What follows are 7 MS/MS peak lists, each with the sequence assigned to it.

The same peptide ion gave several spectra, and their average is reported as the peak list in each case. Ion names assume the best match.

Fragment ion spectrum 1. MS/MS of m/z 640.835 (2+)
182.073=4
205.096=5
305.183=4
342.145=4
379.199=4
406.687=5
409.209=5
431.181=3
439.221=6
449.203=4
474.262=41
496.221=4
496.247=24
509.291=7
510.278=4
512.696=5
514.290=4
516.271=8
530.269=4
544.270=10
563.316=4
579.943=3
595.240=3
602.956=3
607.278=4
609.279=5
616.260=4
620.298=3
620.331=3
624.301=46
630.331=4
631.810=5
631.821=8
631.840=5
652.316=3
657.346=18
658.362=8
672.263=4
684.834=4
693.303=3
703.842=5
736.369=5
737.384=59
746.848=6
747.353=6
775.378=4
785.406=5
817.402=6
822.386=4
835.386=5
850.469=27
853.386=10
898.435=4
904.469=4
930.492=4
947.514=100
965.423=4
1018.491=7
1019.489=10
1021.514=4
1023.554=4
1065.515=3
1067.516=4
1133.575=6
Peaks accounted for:
  439.221 y3
  496.247 y4
  624.301 y5
  737.384 y6
  850.469 y7
  947.514 y8
  474.262 y8^2
  1133.575 y10
  205.096 b2
  431.181 b4
  544.270 b5
  657.346 b6
  785.406 b7
  607.278 y5-NH3
  930.492 y8-NH3
  530.269 y9-NH3^2
  516.271 a5
  631.821 parent-H2O^2
First choice: FGEPLIQGYTR
P(correct): 99%
Bonds covered: 8 of 10

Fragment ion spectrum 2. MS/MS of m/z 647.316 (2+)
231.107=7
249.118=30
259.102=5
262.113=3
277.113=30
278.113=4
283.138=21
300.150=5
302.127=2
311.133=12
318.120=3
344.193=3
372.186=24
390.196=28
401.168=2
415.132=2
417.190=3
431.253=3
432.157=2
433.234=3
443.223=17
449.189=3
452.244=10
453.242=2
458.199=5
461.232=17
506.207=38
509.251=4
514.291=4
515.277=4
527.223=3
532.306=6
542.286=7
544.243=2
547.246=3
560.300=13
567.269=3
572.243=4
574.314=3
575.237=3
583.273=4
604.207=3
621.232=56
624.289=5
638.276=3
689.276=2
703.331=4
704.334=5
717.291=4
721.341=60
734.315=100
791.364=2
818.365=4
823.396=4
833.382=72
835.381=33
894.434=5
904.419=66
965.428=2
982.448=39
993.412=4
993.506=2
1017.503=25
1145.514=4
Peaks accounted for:
  449.189 y3
  506.207 y4
  621.232 y5
  734.315 y6
  833.382 y7
  417.190 y7^2
  904.419 y8
  1017.503 y9
  509.251 y9^2
  277.113 b2
  390.196 b3
  461.232 b4
  560.300 b5
  318.120 y2-NH3
  432.157 y3-NH3
  604.207 y5-NH3
  717.291 y6-NH3
  259.102 b2-H2O
  372.186 b3-H2O
  443.223 b4-H2O
  542.286 b5-H2O
  249.118 a2
  433.234 a4
  532.306 a5
  431.253 internal-FLAV
  278.113 b2 13C
First choice: EFLAVLDGNC[+57.0215]R
P(correct): 99%
Bonds covered: 7 of 10

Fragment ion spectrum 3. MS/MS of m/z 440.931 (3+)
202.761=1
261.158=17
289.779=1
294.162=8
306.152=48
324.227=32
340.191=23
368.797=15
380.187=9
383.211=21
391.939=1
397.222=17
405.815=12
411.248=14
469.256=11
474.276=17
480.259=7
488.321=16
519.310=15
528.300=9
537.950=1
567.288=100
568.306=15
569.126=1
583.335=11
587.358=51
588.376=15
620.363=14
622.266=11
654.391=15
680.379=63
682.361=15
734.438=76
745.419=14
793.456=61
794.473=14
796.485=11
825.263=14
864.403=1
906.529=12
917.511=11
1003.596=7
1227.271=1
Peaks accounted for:
  383.211 y3
  480.259 y4
  567.288 y5
  680.379 y6
  793.456 y7
  397.222 y7^2
  906.529 y8
  1003.596 y9
  528.300 b5
  294.162 y2-H2O
  306.152 internal-PAH
  324.227 internal-PLL
  411.248 internal-LLSP
First choice: GLFPLLLSPAHR
P(correct): 99%
Bonds covered: 7 of 11

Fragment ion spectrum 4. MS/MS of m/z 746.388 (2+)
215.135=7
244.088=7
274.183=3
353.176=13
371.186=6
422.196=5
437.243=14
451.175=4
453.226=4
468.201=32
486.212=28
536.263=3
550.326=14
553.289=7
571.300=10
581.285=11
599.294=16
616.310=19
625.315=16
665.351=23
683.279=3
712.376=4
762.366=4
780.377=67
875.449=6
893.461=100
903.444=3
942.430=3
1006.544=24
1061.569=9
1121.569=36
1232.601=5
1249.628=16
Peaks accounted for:
  274.183 y2
  437.243 y3
  550.326 y4
  665.351 y5
  780.377 y6
  893.461 y7
  1006.544 y8
  1121.569 y9
  1249.628 y10
  625.315 y10^2
  371.186 b3
  486.212 b4
  599.294 b5
  712.376 b6
  942.430 b8
  762.366 y6-H2O
  875.449 y7-H2O
  1232.601 y10-NH3
  616.310 y10-H2O^2
  353.176 b3-H2O
  468.201 b4-H2O
  581.285 b5-H2O
  215.135 a2
  571.300 a5
  244.088 internal-QD
First choice: EIQDILDDIYVR
P(correct): 99%
Bonds covered: 9 of 11

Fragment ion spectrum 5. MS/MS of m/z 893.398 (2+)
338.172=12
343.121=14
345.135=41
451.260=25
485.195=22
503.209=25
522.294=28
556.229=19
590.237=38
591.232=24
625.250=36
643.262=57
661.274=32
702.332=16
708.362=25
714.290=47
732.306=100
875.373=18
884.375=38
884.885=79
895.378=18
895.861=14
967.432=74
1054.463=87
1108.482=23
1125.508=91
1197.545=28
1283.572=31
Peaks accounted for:
  338.172 y2
  451.260 y3
  522.294 y4
  708.362 y6
  967.432 y9
  1054.463 y10
  1125.508 y11
  1283.572 y13
  345.135 b4
  503.209 b6
  590.237 b7
  661.274 b8
  732.306 b9
  1108.482 y11-NH3
  485.195 b6-H2O
  643.262 b8-H2O
  714.290 b9-H2O
  884.375 parent-H2O^2
  884.885 parent-NH3^2
  591.232 b7 13C
First choice: GSEASASAASGSDDAALYR
P(correct): 99%
Bonds covered: 10 of 18

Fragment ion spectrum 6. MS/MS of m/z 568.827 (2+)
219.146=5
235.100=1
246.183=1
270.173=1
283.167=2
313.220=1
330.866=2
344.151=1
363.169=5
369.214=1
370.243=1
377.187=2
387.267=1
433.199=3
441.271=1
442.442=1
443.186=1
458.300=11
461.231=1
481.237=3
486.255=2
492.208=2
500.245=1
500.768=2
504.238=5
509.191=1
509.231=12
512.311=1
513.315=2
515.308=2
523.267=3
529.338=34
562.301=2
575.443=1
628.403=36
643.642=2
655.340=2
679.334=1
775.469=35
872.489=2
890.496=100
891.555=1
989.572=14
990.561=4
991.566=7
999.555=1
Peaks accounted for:
  387.267 y3
  458.300 y4
  529.338 y5
  628.403 y6
  775.469 y7
  890.496 y8
  509.231 b4
  679.334 b6
  370.243 y3-NH3
  441.271 y4-NH3
  512.311 y5-NH3
  872.489 y8-H2O
  344.151 b3-H2O
  219.146 a2
  481.237 a4
  433.199 internal-DFVA
  461.231 internal-VDFV
First choice: FVDFVAAVLR
P(correct): 99%
Bonds covered: 6 of 9

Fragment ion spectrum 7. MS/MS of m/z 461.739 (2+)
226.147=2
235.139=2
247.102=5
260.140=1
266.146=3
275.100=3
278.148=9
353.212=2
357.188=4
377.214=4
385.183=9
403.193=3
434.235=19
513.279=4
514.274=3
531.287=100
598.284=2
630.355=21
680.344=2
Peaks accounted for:
  278.148 y2
  377.214 y3
  434.235 y4
  531.287 y5
  266.146 y5^2
  630.355 y6
  260.140 y2-H2O
  275.100 b2-H2O
  353.212 internal-VPGV
  385.183 internal-PGVM
First choice: EYVPGVMK
P(correct): 99%
Bonds covered: 5 of 7

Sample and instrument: The sample was obtained from Zea mays. Fragmentation | CID.